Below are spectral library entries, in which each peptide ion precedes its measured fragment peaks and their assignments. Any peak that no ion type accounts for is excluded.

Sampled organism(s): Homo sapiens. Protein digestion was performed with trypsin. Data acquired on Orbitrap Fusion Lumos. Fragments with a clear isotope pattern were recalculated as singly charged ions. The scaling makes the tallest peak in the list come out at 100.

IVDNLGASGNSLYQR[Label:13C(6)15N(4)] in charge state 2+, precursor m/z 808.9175
1062.520:100 <y10>
934.461:31 <y8>
1404.673:22 <y13>
1005.497:16 <y9>
847.431:14 <y7>
442.229:10 <b4>
185.165:9 <a2>
1289.642:7 <y12>
213.160:7 <b2>
1175.606:7 <y11>
476.250:6 <y3>
800.409:6 <parent-NH3++>
414.234:6 <a4>
136.076:5 <immonium Y>
1387.643:5 <y13-NH3>
555.313:4 <b5>
Confidence: secure, 99%

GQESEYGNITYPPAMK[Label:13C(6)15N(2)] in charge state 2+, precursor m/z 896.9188
551.311:100 <y5>
1099.569:26 <y10>
1262.633:21 <y11>
815.422:15 <y7>
714.374:11 <y6>
186.087:10 <b2>
454.257:8 <y4>
1478.706:6 <y13>
928.509:6 <y8>
1042.552:4 <y9>
169.060:4 <b2-NH3>
315.130:4 <b3>
1391.674:3 <y12>
397.191:3 <internal PPAM>
978.417:3 <b9>
1224.511:2 <b11-H2O>
1607.750:2 <y14>
136.076:2 <immonium Y>
298.103:2 <b3-NH3>
385.135:2 <b4-NH3>
513.193:2 <b5-H2O>
402.162:2 <b4>
155.127:2 <y1>
286.168:1 <y2>
848.309:1 <b8-NH3>
137.117:1 <y1-H2O>
384.151:1 <b4-H2O>
Confidence: secure, 99%

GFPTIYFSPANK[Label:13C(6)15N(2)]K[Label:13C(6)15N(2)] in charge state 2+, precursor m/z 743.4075
1281.720:100 <y11>
970.535:49 <y8>
1485.806:23 <parent>
807.472:20 <y7>
1083.621:17 <y9>
660.401:13 <y6>
573.370:9 <y5>
177.102:8 <a2>
1184.666:8 <y10>
1263.709:7 <y11-H2O>
199.108:7 <internal PT>
498.273:5 <b5-H2O>
312.192:5 <internal PTI>
385.186:5 <b4-H2O>
181.098:4 <internal PT-H2O>
120.081:4 <immonium F>
171.113:3 <internal PT-CO>
294.182:3 <internal PTI-H2O>
475.256:3 <internal PTIY>
136.076:3 <immonium Y>
592.840:3 <y10++>
137.117:3 <y1-H2O>
Confidence: secure, 99%